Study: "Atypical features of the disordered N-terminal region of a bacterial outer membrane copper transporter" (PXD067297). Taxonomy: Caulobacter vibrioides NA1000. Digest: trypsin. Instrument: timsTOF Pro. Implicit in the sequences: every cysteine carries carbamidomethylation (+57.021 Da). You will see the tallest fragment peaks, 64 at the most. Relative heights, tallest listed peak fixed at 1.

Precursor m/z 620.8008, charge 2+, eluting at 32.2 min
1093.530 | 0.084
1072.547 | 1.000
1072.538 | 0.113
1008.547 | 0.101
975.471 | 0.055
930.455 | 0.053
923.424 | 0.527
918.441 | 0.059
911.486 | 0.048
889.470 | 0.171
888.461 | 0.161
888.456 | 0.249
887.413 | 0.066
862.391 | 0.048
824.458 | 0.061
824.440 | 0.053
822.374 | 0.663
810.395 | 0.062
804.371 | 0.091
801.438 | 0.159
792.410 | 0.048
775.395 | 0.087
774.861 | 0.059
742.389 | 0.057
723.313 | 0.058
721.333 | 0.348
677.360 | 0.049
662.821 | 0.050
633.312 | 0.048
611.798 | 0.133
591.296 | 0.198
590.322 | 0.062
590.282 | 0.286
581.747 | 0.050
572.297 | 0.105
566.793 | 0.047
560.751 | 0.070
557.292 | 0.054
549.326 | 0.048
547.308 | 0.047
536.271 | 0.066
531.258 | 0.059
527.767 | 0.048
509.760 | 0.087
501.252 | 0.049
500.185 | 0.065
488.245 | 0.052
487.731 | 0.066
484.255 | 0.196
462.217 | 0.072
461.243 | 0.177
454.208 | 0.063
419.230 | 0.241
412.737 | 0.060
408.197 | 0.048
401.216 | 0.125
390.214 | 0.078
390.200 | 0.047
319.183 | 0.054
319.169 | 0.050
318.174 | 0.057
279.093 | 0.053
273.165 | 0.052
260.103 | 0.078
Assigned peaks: 319.169 [y3 +SGR] | 390.214 [y4 +A] | 461.243 [y5 +A] | 590.282 [y6 +E] | 721.333 [y7 +M] | 822.374 [y8 +T] | 923.424 [y9 +T] | 462.217 [y9(2+)] | 1093.530 [y11 +GI] | 419.230 [b4] | 804.371 [y8-18] | 509.760 [y10-18(2+)] | 401.216 [b4-18] | 633.312 [b6-18] | 611.798 [parent-18(2+)]
Peptide: FGITTMEAASGR
Posterior probability: 70%
Other possibilities: FGLTTMEAASGR (30%)
The sequence fits with Ile and with Leu.
Measured neutral mass: 1239.587 Da